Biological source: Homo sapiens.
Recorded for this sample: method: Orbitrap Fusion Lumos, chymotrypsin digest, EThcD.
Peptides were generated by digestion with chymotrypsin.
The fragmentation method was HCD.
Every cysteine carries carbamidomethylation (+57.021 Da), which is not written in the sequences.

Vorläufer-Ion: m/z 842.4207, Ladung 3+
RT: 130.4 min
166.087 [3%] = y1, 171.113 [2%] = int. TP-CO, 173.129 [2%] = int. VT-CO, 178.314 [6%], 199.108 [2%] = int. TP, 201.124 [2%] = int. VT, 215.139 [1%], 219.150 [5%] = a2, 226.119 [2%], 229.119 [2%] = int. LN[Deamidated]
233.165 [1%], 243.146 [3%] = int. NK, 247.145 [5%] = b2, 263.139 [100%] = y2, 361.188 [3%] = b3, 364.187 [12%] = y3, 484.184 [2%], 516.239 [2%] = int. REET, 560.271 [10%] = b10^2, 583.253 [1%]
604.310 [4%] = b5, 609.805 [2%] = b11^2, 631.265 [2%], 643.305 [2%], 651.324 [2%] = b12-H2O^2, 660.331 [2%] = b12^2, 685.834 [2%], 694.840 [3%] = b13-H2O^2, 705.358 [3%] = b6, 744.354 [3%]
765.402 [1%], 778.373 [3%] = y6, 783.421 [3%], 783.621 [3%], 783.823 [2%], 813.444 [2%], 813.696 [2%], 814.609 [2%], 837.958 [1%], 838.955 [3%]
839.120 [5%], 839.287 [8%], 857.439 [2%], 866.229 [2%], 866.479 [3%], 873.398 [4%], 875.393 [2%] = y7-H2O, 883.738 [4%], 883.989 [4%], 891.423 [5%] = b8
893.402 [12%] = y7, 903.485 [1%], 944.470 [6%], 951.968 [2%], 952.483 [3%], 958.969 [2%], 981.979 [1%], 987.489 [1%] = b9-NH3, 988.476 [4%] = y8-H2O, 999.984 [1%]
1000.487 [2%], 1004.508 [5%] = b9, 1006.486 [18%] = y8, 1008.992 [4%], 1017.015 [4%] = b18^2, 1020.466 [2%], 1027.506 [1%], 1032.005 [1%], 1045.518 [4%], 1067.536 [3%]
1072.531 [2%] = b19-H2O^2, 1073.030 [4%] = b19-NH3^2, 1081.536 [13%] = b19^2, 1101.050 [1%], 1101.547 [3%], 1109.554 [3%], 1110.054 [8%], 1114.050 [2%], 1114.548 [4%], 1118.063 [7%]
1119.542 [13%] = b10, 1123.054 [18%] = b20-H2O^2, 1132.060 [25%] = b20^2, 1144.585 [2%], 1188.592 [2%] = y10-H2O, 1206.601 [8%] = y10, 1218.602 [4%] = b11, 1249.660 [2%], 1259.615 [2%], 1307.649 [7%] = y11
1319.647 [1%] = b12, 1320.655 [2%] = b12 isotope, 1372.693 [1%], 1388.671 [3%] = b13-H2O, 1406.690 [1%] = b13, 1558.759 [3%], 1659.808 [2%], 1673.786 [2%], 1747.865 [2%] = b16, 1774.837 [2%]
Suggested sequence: VFNKDTGELN[Deamidated]VTSILDREETPF (prob. 0.99)
Mods: deamidation on N10
Theoretical neutral mass: 2524.2333 Da
Precursor mass error: +2.8 ppm
Intensity explained: 68%
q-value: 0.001
Protein's organism: Homo sapiens